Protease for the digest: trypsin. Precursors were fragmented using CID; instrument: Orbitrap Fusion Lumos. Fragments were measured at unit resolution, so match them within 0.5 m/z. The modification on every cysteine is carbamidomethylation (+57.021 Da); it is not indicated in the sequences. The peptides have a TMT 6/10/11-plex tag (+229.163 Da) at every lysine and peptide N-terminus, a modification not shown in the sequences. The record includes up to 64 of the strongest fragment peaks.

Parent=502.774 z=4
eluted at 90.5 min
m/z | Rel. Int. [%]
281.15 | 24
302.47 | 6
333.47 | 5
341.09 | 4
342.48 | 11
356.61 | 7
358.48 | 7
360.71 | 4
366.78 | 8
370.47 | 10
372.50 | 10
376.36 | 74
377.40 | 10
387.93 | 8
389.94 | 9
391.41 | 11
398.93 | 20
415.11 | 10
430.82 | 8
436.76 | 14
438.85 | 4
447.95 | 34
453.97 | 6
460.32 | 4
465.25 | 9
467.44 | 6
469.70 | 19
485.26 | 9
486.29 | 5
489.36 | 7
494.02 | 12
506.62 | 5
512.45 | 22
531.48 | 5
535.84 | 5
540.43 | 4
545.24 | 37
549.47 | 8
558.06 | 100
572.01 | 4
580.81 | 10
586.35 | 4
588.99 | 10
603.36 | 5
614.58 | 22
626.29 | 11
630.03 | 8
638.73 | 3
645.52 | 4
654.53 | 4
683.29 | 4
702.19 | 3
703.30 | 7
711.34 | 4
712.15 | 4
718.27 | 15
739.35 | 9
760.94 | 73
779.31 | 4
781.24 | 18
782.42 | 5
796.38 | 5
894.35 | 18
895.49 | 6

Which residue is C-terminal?
K, lysine.

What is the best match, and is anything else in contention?
ASS(+79.97)PELPVSVENIK 0.85; else AS(+79.97)SPELPVSVENIK 0.10

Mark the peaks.
376.36: y1; 377.40: y1 isotope; 489.36: y2; 540.43: b9-H3PO4++; 558.06: y8++; 586.35: y3-NH3; 603.36: y3; 614.58: y9++; 683.29: b5-H3PO4; 711.34: b12-H3PO4++; 781.24: b5; 782.42: b5 isotope; 796.38: b6-H3PO4; 894.35: b6; 895.49: b6 isotope

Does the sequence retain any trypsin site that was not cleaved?
No.

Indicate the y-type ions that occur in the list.
y1, y2, y3, y8 and y9.

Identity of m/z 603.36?
The m/z 603.36 peak is y3, meaning the last 3 residues (NIK), charge 1+.

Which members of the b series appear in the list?
b5 and b6.